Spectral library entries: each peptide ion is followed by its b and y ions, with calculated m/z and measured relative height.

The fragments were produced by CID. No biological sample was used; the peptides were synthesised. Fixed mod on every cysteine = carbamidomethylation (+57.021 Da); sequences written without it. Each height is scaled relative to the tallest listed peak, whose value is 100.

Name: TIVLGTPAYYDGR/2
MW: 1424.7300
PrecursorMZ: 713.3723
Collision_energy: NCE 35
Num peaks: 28
215.139 7 b2
232.140 2 y2
314.207 20 b3
347.167 2 y3
372.669 1 y6++
421.196 1 y7++
427.292 16 b4
471.719 1 y8++
484.313 6 b5
500.230 1 y9++
510.231 8 y4
556.772 3 y10++
585.361 31 b6
606.306 48 y11++
662.848 1 y12++
673.294 3 y5
682.413 1 b7
744.331 2 y6
753.451 1 b8
841.384 100 y7
916.514 4 b9
942.432 24 y8
999.453 75 y9
1079.577 2 b10
1112.537 25 y10
1194.604 3 b11
1211.605 11 y11
1251.626 1 b12

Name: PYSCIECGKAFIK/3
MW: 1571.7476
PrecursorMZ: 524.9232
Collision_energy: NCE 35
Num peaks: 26
204.136 2 y3++
260.197 6 y2
261.123 6 b2
332.213 4 y6++
348.155 4 b3
407.265 7 y3
412.228 18 y7++
476.750 12 y8++
478.302 9 y4
508.186 37 b4
533.292 3 y9++
548.234 5 b9++
583.752 6 b10++
606.397 6 y5
613.307 15 y10++
621.270 10 b5
657.286 100 b11++
663.419 10 y6
713.828 13 b12++
750.313 5 b6
823.449 8 y7
910.343 2 b7
952.492 3 y8
1065.576 1 y9
1166.497 2 b10
1313.565 1 b11

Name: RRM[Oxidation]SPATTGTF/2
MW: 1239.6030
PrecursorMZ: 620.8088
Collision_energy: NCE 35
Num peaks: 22
267.134 5 y2
313.210 7 b2
324.155 2 y3
358.187 2 b6++
408.711 2 b7++
425.203 2 y4
459.235 4 b8++
460.245 5 b3
487.745 6 b9++
526.251 9 y5
538.269 38 b10++
547.277 100 b4
597.288 12 y6
644.330 2 b5
694.341 14 y7
715.367 1 b6
781.373 10 y8
816.414 1 b7
928.408 3 y9
974.484 1 b9
1075.531 2 b10
1084.509 1 y10

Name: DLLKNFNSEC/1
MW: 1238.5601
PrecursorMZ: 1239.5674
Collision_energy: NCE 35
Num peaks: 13
395.123 2 y3
470.297 10 b4
509.166 5 y4
584.340 28 b5
656.234 5 y5
731.409 37 b6
770.277 31 y6
845.452 35 b7
898.372 100 y7
932.484 16 b8
1011.456 60 y8
1061.526 75 b9
1124.541 84 y9

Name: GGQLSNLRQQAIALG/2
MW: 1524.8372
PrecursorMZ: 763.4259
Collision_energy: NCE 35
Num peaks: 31
243.109 1 b3
260.160 1 y3
356.193 1 b4
373.245 1 y4
428.754 1 y8++
443.225 1 b5
444.282 1 y5
485.296 1 y9++
541.789 1 b10++
542.317 1 y10++
557.268 1 b6
572.340 1 y6
577.307 8 b11++
633.849 31 b12++
642.375 1 y12++
669.368 45 b13++
700.399 2 y7
706.404 1 y13++
725.910 100 b14++
734.915 1 y14++
826.453 2 b8
856.500 2 y8
954.512 1 b9
969.584 1 y9
1082.570 2 b10
1083.627 2 y10
1153.607 4 b11
1170.659 1 y11
1266.691 6 b12
1283.743 1 y12
1337.728 1 b13

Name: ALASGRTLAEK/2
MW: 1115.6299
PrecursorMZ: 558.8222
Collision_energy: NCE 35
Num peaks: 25
185.128 22 b2
256.166 7 b3
276.155 12 y2
281.166 1 y5++
329.188 2 b7++
343.198 3 b4
347.193 18 y3
385.730 1 b8++
387.727 1 y7++
400.219 1 b5
421.248 2 b9++
431.243 24 y8++
460.277 6 y4
466.762 100 y9++
485.769 4 b10++
523.304 31 y10++
561.324 1 y5
657.368 12 b7
717.425 4 y6
770.452 28 b8
774.447 17 y7
841.489 45 b9
861.479 36 y8
932.516 62 y9
970.532 83 b10